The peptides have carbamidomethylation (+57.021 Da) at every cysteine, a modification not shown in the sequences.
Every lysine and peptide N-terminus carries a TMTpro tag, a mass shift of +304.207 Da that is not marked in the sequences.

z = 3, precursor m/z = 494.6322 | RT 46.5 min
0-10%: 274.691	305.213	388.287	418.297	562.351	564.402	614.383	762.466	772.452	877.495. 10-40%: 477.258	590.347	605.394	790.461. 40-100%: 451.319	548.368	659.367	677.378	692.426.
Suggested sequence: GDISISGPK [firm]
Modified residues: only the fixed ones | Theoretical neutral mass: 1480.8746 Da | Mass error: +0.1 ppm | Bonds covered: 7 of 8 | Organism: Homo sapiens | Precursor neutral mass: 1480.875 Da
What each peak is:
y2²⁺: 274.691
cleaved tag: 305.213
y1: 451.319
b2: 477.258
y2: 548.368
a3: 562.351
b3: 590.347
y3: 605.394
b4-H2O: 659.367
b4: 677.378
y4: 692.426
a5: 762.466
b5-H2O: 772.452
b5: 790.461
b6: 877.495

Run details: This one is from Homo sapiens. Enzyme: trypsin. The measurements were made on Q Exactive.